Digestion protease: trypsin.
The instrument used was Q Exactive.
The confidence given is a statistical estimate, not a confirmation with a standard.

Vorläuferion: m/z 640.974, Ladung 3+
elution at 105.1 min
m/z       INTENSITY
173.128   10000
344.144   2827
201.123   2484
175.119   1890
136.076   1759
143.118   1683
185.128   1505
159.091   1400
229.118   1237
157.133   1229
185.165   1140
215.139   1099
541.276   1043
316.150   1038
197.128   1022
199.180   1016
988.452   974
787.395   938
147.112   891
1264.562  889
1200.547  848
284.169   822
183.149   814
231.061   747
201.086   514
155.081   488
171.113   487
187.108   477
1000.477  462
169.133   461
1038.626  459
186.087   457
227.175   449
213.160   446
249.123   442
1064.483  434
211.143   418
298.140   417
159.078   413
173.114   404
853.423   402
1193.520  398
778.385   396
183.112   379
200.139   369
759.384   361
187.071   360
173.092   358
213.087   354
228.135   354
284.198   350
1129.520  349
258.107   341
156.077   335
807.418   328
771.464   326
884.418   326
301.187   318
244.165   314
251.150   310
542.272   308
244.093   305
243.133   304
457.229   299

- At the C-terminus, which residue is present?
  The residue is lysine (K).

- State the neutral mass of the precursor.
  The m/z less the proton mass (1.00728), all multiplied by 3, is 1919.900 Da.

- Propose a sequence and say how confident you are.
  SIDDLIAEFTQM[Oxidation]AADHK
Estimated probability: 0.99

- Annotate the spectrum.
  147.112,y1
173.128,a2
183.112,b2-H2O
201.123,b2
258.107,internal-AAD
284.169,y2
298.140,b3-H2O
316.150,b3
344.144,internal-IDD
457.229,internal-IDDL
541.276,y5
1000.477,y9-CH4SO
1064.483,y9
1129.520,y10-CH4SO
1193.520,y10
1264.562,y11